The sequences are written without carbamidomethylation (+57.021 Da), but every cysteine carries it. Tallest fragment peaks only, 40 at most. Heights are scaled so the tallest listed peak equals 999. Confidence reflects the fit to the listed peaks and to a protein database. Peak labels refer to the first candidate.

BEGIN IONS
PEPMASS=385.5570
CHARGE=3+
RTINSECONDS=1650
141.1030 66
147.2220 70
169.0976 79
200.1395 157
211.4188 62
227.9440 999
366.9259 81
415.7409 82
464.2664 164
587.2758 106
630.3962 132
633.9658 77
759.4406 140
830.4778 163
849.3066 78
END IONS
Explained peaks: 630.40 -> y5 | 759.44 -> y6 +E | 830.48 -> y7 +A | 415.74 -> y7++ | 464.27 -> y8++ +P | 200.14 -> a2
Likeliest peptide: NLPAEDKVLR (probable, 90%)
Molecular formula: C50H87N15O16
Error: +3.2 ppm
Share of listed intensity explained: 34%
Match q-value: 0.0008
Neutral mass: 1153.649 Da

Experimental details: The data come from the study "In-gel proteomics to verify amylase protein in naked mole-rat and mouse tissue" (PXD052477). Species in the dataset: Mus musculus and Heterocephalus glaber. Sample conditions: extract: in-gel tryptic digest. Peptides were produced with trypsin as the protease. The fragmentation method was HCD, and the measurements were made on Orbitrap Exploris 480.